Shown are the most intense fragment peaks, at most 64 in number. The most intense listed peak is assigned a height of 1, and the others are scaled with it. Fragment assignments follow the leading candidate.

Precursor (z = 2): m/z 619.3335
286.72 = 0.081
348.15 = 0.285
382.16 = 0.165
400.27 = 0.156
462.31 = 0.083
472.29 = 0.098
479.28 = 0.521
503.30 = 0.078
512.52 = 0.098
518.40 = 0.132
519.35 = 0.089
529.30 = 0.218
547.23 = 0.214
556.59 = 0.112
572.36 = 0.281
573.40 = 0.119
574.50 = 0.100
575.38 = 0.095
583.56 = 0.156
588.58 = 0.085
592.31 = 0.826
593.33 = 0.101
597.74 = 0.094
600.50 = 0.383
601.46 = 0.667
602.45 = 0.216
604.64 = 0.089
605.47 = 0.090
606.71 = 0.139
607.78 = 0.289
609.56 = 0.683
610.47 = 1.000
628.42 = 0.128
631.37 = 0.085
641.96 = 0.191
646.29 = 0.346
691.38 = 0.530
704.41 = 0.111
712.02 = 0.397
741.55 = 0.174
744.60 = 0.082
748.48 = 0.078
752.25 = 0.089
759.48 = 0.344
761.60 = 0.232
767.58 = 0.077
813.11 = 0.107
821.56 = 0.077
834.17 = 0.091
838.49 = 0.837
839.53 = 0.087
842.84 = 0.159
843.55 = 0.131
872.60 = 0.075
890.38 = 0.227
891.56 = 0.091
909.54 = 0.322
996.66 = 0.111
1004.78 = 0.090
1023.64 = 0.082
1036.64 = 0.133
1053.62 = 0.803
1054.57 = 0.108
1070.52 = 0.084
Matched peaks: 348.15: y3, 479.28: y4, 592.31: y5, 691.38: y6, 838.49: y7, 909.54: y8, 996.66: y9, 1053.62: y10, 400.27: b5, 547.23: b6, 646.29: b7, 759.48: b8, 821.56: y7-NH3, 382.16: b5-H2O, 529.30: b6-H2O, 628.42: b7-H2O, 872.60: b9-H2O, 610.47: precursor-H2O++, 593.33: y5 isotope, 839.53: y7 isotope, 1054.57: y10 isotope
Possible sequences:
* ALGSAFVIMNSK (confidence 99%)
Modified residues: none; Chemical formula: C55H92N14O16S; Calculated mass: 1236.6536 Da; Precursor mass error: -1.0 ppm; Matched intensity: 51%; Cleavages seen: 8 of 11; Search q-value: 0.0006; Protein: Acetyl-CoA carboxylase, carboxyltransferase component (SAMN02745229_02303, A0A1M5ZIK5); Protein positions: 371-382; Organism: Butyrivibrio fibrisolvens; Neutral mass: 1236.652 Da; Order not fixed by the main ion series: A1-L2, N10-K12

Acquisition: Recorded for this sample: medium: YCFA medium. Proteins were proteolysed with trypsin. The technique used to fragment the peptides was CID. Expect fragment mass errors of up to 0.5 m/z.